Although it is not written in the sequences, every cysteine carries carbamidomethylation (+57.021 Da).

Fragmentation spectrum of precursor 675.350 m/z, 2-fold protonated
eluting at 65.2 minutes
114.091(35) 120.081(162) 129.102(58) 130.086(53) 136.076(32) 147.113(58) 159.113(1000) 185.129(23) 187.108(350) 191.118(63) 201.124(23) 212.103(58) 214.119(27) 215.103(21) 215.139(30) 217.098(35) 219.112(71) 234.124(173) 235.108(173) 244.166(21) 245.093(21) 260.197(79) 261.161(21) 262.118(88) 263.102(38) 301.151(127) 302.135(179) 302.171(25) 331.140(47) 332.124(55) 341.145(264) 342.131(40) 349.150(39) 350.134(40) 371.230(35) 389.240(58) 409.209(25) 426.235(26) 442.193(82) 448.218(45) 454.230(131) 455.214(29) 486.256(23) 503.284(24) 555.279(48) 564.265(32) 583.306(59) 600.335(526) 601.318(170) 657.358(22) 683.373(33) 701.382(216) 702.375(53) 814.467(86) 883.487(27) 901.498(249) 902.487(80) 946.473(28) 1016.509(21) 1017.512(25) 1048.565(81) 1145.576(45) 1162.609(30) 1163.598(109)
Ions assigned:
y1 +K 147.113
y2 +I 260.197
y3 +E 389.240
y4 +N 503.284
y5 +P 600.335
y6 +T 701.382
y7 +L 814.467
y8 +S 901.498
y9 +F 1048.565
y10 +N[+0.9840] 1163.598
b2 +SV 187.108
b3 +N[+0.9840] 302.135
y1-H2O 129.102
y1-NH3 130.086
y3-H2O 371.230
y4-NH3 486.256
y5-NH3 583.306
y6-H2O 683.373
y8-H2O 883.487
y10-H2O 1145.576
a2 159.113
int(SL) 201.124
int(PN) 212.103
int(VN[+0.9840]) 215.103
int(LT) 215.139
int(FS-H2O) 217.098
int(FS) 235.108
int(N[+0.9840]F) 263.102
int(SLT) 302.171
int(N[+0.9840]FS-H2O) 332.124
int(PNE) 341.145
int(N[+0.9840]FS) 350.134
int(LTPN) 426.235
int(TPNE) 442.193
int(PNEI) 454.230
Imm-F 120.081
Ranked matches:
1. SVN[+0.9840]FSLTPNEIK - very high
Calculated mass: 1348.6874 Da; Bond coverage: 10 of 11; Protein match: Microtubule-associated protein 1B (MAP1B, P46821); Residues: 1276-1287; Species: Homo sapiens

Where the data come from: Taxonomy: Homo sapiens. Sample conditions: clinical group: histologically normal; time: adult; material: frontal cortex; extract: SDS-PAGE gel protein fractionation; method: gel fractionation, LTQ Orbitrap Elite; fraction: 02. Proteins were digested with trypsin. Method used for fragmentation: HCD.